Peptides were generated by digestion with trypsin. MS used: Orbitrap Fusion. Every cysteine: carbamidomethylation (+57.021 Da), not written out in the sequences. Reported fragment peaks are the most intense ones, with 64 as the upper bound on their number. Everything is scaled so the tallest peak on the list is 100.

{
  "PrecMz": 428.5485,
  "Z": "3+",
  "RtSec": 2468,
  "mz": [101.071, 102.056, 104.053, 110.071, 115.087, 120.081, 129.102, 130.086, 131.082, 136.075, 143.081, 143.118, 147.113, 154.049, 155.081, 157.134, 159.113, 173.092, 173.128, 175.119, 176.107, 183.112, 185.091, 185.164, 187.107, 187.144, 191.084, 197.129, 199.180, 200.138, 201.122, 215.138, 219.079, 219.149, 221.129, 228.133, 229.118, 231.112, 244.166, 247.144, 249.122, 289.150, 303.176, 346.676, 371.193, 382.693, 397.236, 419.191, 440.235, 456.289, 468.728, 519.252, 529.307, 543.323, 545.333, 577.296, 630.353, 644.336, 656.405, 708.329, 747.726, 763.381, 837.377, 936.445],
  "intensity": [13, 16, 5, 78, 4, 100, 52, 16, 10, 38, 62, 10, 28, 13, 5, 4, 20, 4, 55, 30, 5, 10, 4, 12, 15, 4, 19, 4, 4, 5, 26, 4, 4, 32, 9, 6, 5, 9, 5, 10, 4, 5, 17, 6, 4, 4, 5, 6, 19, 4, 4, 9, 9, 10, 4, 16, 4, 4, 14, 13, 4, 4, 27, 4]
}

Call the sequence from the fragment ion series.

The neutral mass of the precursor (m/z 428.5485, 3+) is 1282.624 Da.

y ions read from the C-terminal end; the starting point is water plus a proton (19.018):
y1 175.119: +156.101 = R
y2 303.176: +128.057 = Q
y3 440.235: +137.059 = H
y4 577.296: +137.061 = H
y5 708.329: +131.033 = M
y6 837.377: +129.048 = E
y7 936.445: +99.068 = V
Difference between MH+ and the last y ion: 347.19 = residues not identified by this step

Together the steps give {347.19}VEMHHQR, with each open stretch written as its mass.

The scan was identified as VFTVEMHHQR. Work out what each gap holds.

347.19: VFT, 347.185 by calculation
Total: 1282.624 Da calculated, 1282.624 Da from the precursor.

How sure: near certain
Identified fragments:
- imm. Q, 101.071
- imm. E, 102.056
- imm. M, 104.053
- imm. H, 110.071
- imm. F, 120.081
- y1, 175.119
- a2, 219.149
- b2, 247.144
- y4²⁺, 289.150
- y2, 303.176
- y6²⁺, 419.191
- y3, 440.235
- y7²⁺, 468.728
- y8²⁺, 519.252
- y4, 577.296
- y5, 708.329
- y6, 837.377
- y7, 936.445